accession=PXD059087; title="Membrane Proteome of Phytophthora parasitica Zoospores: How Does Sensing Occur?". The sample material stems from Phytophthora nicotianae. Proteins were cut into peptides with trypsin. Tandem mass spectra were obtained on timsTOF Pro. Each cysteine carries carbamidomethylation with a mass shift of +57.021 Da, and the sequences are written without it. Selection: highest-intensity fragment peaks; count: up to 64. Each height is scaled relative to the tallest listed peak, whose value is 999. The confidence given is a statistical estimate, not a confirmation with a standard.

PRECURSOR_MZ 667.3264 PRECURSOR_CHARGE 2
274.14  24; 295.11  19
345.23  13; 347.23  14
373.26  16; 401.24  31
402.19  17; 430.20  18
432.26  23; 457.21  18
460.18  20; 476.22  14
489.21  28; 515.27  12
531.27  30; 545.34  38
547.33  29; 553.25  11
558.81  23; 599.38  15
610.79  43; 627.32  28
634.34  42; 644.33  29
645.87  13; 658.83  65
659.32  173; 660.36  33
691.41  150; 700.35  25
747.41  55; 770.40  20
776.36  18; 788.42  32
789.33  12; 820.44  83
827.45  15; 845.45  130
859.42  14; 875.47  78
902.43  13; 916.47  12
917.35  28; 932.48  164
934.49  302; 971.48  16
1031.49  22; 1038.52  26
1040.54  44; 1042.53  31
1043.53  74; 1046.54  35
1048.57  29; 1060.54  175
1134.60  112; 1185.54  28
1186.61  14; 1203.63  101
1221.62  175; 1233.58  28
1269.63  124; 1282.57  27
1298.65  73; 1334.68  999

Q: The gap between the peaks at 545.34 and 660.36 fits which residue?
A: Difference 115.02, in line with aspartate (D) (residue mass 115.03).

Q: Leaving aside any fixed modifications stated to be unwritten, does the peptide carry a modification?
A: Negative.

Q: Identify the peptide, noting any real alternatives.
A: LCQSGQDLSGLR (0.90)

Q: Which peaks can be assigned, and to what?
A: [(1060.54, "y10+"), (932.48, "y9+"), (845.45, "y8+"), (1043.53, "y10-NH3+"), (658.83, "p-NH3++"), (610.79, "y11++"), (545.34, "y5+"), (660.36, "y6+"), (788.42, "y7+"), (1042.53, "y10-H2O+"), (489.21, "b4+"), (432.26, "y4+"), (827.45, "y8-H2O+"), (345.23, "y3+"), (789.33, "b7+")]

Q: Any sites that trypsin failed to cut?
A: Count: 0.

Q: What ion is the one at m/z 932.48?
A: m/z 932.48 is labelled y9+, which refers to the last 9 residues (SGQDLSGLR), charge 1+.